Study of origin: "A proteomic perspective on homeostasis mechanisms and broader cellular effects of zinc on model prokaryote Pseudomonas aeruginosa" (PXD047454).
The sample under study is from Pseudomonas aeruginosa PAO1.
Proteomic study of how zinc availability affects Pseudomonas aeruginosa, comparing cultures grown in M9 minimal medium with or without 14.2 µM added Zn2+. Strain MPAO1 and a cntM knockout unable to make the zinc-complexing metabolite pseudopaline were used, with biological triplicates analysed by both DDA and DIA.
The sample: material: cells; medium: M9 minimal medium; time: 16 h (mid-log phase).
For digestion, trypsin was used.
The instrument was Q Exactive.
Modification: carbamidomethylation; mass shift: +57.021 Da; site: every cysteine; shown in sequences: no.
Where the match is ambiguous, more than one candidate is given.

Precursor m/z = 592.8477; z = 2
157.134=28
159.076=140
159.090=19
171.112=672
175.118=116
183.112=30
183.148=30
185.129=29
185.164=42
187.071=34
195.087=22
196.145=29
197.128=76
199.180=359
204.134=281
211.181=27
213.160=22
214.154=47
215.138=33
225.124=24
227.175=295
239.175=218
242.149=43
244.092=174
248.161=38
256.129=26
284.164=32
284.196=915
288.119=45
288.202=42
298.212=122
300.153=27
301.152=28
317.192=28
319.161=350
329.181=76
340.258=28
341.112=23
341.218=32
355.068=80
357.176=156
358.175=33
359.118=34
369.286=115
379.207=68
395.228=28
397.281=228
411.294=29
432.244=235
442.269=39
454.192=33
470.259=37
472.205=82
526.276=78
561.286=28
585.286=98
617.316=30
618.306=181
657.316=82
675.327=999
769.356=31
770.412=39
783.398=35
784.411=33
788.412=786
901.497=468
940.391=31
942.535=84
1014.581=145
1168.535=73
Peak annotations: 204.134 [y2 +GK], 319.161 [y3 +D], 432.244 [y4 +L], 561.286 [y5 +E], 618.306 [y6 +G], 675.327 [y7 +G], 788.412 [y8 +L], 901.497 [y9 +L], 1014.581 [y10 +I], 171.112 [b2 +AV], 284.196 [b3 +I], 397.281 [b4 +L], 301.152 [y3-H2O], 657.316 [y7-H2O], 369.286 [a4], 159.076 [int GE-CO], 185.164 [int VI-CO], 187.071 [int GE], 199.180 [int IL-CO], 213.160 [int VI], 227.175 [int IL], 244.092 [int GGE], 300.153 [int GEL], 340.258 [int ILL], 341.218 [int LLGG], 357.176 [int LGGE]
Possible peptides:
1. AVILLGGELDGK | almost certain, 99%
Modifications: none
Bonds covered: 9 of 11
Species: Pseudomonas aeruginosa
Observed mass: 1183.681 Da